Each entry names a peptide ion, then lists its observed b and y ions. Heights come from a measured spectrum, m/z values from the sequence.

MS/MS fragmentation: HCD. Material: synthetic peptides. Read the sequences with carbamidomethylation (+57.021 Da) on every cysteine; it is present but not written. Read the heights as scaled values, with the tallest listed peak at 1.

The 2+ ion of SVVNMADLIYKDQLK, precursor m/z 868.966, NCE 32
147.113(0.184) [y1]
187.108(1.000) [b2]
260.197(0.139) [y2]
286.176(0.284) [b3]
388.255(0.127) [y3]
400.219(0.314) [b4]
503.282(0.311) [y4]
510.808(0.028) [y8 2+]
531.260(0.144) [b5]
568.322(0.024) [y9 2+]
602.297(0.031) [b6]
603.840(0.050) [y10 2+]
631.377(0.290) [y5]
669.360(0.094) [y11 2+]
675.342(0.016) [b12 2+]
717.324(0.079) [b7]
726.382(0.216) [y12 2+]
775.916(0.278) [y13 2+]
794.441(0.646) [y6]
795.913(0.013) [b14 2+]
825.450(0.019) [y14 2+]
830.408(0.052) [b8]
907.525(0.343) [y7]
943.492(0.023) [b9]
1020.609(0.245) [y8]
1106.555(0.009) [b10]
1135.636(0.340) [y9]
1206.673(0.504) [y10]
1337.713(0.181) [y11]
1349.677(0.039) [b12]
1451.756(0.220) [y12]
1477.736(0.022) [b13]
1550.825(0.062) [y13]

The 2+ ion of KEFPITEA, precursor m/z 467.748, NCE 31
219.098(0.204) [y2]
251.637(0.045) [b4 2+]
258.145(0.286) [b2]
320.145(0.309) [y3]
358.703(0.064) [b6 2+]
405.213(1.000) [b3]
423.224(0.064) [b7 2+]
502.266(0.997) [b4]
530.282(0.181) [y5]
615.350(0.902) [b5]
716.398(0.567) [b6]
845.440(0.449) [b7]

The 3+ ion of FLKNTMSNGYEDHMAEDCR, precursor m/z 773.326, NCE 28
175.119(0.054) [y1]
261.160(0.155) [b2]
335.150(0.917) [y2]
389.255(0.133) [b3]
450.177(0.119) [y3]
459.681(0.111) [y7 2+]
503.298(0.152) [b4]
517.195(0.061) [y8 2+]
579.219(0.053) [y4]
650.256(0.316) [y5]
691.759(0.048) [y11 2+]
735.386(0.046) [b6]
781.297(0.268) [y6]
792.296(0.283) [y13 2+]
834.861(0.070) [b14 2+]
857.816(0.296) [y14 2+]
908.340(0.426) [y15 2+]
918.356(0.064) [y7]
965.362(1.000) [y16 2+]
992.414(0.366) [b17 2+]
1029.409(0.400) [y17 2+]
1033.383(0.067) [y8]
1162.425(0.064) [y9]
1382.510(0.054) [y11]

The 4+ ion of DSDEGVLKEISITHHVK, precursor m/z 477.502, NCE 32
147.113(0.458) [y1]
203.066(0.542) [b2]
246.181(0.229) [y2]
260.653(0.106) [y4 2+]
311.177(0.325) [y5 2+]
318.093(0.029) [b3]
367.719(0.100) [y6 2+]
383.240(0.415) [y3]
397.900(0.110) [y10 3+]
411.235(0.341) [y7 2+]
435.594(0.144) [y11 3+]
467.777(0.141) [y8 2+]
487.624(0.365) [y13 3+]
520.299(0.490) [y4]
530.638(0.225) [y14 3+]
532.298(0.235) [y9 2+]
568.981(0.284) [y15 3+]
596.346(0.400) [y10 2+]
597.992(0.074) [y16 3+]
621.347(1.000) [y5]
652.888(0.472) [y11 2+]
702.422(0.042) [y12 2+]
730.933(0.536) [y13 2+]
734.431(0.268) [y6]
795.454(0.138) [y14 2+]
821.463(0.567) [y7]
934.547(0.195) [y8]
1063.589(0.239) [y9]
1191.684(0.042) [y10]

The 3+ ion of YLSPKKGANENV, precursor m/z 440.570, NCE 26
118.086(0.342) [y1]
232.129(0.082) [y2]
277.155(1.000) [b2]
364.187(0.388) [b3]
461.239(0.038) [b4]
475.215(0.068) [y4]
478.762(0.114) [y9 2+]
480.269(0.059) [b9 2+]
522.278(0.427) [y10 2+]
544.790(0.235) [b10 2+]
578.820(0.142) [y11 2+]
601.812(0.936) [b11 2+]
731.368(0.029) [y7]
845.488(0.020) [b8]
956.516(0.021) [y9]

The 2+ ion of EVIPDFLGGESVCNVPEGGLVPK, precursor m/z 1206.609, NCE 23
147.113(0.011) [y1]
229.118(0.081) [b2]
244.166(0.381) [y2]
342.202(0.040) [b3]
343.234(0.049) [y3]
513.340(0.015) [y5]
554.282(0.018) [b5]
570.361(0.039) [y6]
699.404(0.008) [y7]
701.350(0.105) [b6]
796.456(0.487) [y8]
814.435(0.084) [b7]
856.438(0.008) [y17 2+]
871.456(0.035) [b8]
895.525(0.042) [y9]
929.972(0.014) [y18 2+]
1009.568(0.035) [y10]
1036.012(1.000) [y20 2+]
1057.520(0.049) [b10]
1092.554(0.140) [y21 2+]
1144.552(0.020) [b11]
1169.598(0.112) [y11]
1243.620(0.026) [b12]
1268.667(0.035) [y12]
1355.699(0.080) [y13]
1403.651(0.015) [b13]
1484.741(0.016) [y14]
1517.694(0.015) [b14]
1541.763(0.040) [y15]
1598.784(0.200) [y16]
1616.762(0.114) [b15]
1711.868(0.043) [y17]
1713.815(0.013) [b16]
1858.937(0.009) [y18]

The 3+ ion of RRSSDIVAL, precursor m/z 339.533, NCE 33
132.102(0.150) [y1]
203.139(0.043) [y2]
244.140(0.028) [b4 2+]
301.654(1.000) [b5 2+]
358.196(0.119) [b6 2+]
407.730(0.059) [b7 2+]
443.249(0.012) [b8 2+]
602.300(0.058) [b5]
715.385(0.031) [b6]

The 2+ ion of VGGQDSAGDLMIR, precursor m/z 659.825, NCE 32
157.097(0.178) [b2]
175.119(0.203) [y1]
214.119(0.070) [b3]
288.203(0.115) [y2]
342.177(0.114) [b4]
419.243(0.169) [y3]
457.204(0.104) [b5]
532.328(0.435) [y4]
553.269(0.026) [y10 2+]
581.780(0.011) [y11 2+]
610.290(0.023) [y12 2+]
615.273(0.021) [b7]
647.354(0.127) [y5]
704.376(0.915) [y6]
775.413(0.652) [y7]
787.322(0.017) [b9]
862.445(0.878) [y8]
900.406(0.006) [b10]
977.472(1.000) [y9]
1105.531(0.038) [y10]
1144.530(0.007) [b12]
1162.552(0.119) [y11]
1219.574(0.272) [y12]

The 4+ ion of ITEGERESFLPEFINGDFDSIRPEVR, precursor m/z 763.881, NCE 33
175.119(0.291) [y1]
215.139(0.148) [b2]
274.187(0.408) [y2]
428.754(0.181) [y7 2+]
451.714(0.084) [b8 2+]
500.283(0.092) [y4]
559.801(0.359) [y9 2+]
630.983(0.282) [y16 3+]
645.826(0.271) [y11 2+]
686.347(0.087) [b6]
694.838(0.104) [b12 2+]
702.847(0.900) [y12 2+]
759.389(0.627) [y13 2+]
824.914(0.102) [b14 2+]
832.923(0.668) [y14 2+]
897.444(0.422) [y15 2+]
902.421(0.131) [b8]
945.971(1.000) [y16 2+]
1049.490(0.496) [b9]
1162.574(0.568) [b10]
1388.669(0.137) [b12]